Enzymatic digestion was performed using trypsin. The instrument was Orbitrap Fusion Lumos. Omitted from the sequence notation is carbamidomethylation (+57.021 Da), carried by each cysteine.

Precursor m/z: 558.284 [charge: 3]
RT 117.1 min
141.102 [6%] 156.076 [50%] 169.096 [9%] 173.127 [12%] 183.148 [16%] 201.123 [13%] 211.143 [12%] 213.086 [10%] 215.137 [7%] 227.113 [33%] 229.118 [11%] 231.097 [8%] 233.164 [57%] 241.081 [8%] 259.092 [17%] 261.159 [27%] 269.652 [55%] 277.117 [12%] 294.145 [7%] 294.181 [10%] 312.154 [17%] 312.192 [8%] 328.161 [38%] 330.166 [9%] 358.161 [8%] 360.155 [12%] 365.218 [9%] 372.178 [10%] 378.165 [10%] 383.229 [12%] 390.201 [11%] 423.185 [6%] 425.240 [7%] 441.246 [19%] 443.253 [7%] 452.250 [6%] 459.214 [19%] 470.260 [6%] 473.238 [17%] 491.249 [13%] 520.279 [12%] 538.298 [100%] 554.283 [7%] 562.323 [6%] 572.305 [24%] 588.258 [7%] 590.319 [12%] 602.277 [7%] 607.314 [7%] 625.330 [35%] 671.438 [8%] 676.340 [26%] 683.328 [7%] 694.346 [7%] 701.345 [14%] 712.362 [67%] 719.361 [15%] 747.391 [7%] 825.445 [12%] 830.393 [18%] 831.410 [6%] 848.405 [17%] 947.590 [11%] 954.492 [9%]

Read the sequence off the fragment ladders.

Neutral precursor mass: 1671.830 Da, from m/z 558.284 at charge 3+.

y-ion series, C-terminus onward, starting at 19.018 (water plus a proton):
y1 156.076: +137.058 = H
y2 227.113: +71.037 = A
y3 328.161: +101.048 = T
y4 441.246: +113.085 = L/I
y5 538.298: +97.052 = P
y6 625.330: +87.032 = S
y7 712.362: +87.032 = S
y8 825.445: +113.083 = L/I
y9 954.492: +129.047 = E
Final y -> MH+: 718.35 = a gap (residues unknown)

From the N-terminus, the b series, with one proton (1.007) as its origin:
b2 261.159: +260.152 = possibly F + L/I
b3 390.201: +129.042 = E
b4 491.249: +101.048 = T
b5 590.319: +99.070 = V
b6 719.361: +129.042 = E
b7 848.405: +129.044 = E

Putting the steps together: [260.152]ETVEELSSPLTAH. This is not a full sequence. Each L may be isoleucine.

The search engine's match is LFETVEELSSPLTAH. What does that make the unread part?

The gap of 260.152 is LF, calculated 260.152.
The peptide's calculated mass is 1671.836 Da.

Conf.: 0.99
Ion assignments: 156.076 -> y1, 173.127 -> internal TV-CO, 183.148 -> internal PL-CO, 201.123 -> internal TV, 211.143 -> internal PL, 213.086 -> internal ET-H2O, 215.137 -> internal LT, 227.113 -> y2, 229.118 -> internal VE, 231.097 -> internal ET, 233.164 -> a2, 241.081 -> internal EE-H2O, 259.092 -> internal EE, 261.159 -> b2, 269.652 -> y5++, 277.117 -> internal FE, 294.181 -> internal PLT-H2O, 312.154 -> internal ETV-H2O, 312.192 -> internal PLT, 328.161 -> y3, 330.166 -> internal ETV, 358.161 -> internal VEE, 360.155 -> internal FET-H2O, 372.178 -> internal EEL, 378.165 -> internal FET, 383.229 -> internal PLTA, 390.201 -> b3, 441.246 -> y4, 473.238 -> b4-H2O, 491.249 -> b4, 538.298 -> y5, 562.323 -> a5, 572.305 -> b5-H2O, 590.319 -> b5, 607.314 -> y6-H2O, 625.330 -> y6, 694.346 -> y7-H2O, 701.345 -> b6-H2O, 712.362 -> y7, 719.361 -> b6, 825.445 -> y8, 830.393 -> b7-H2O, 848.405 -> b7, 954.492 -> y9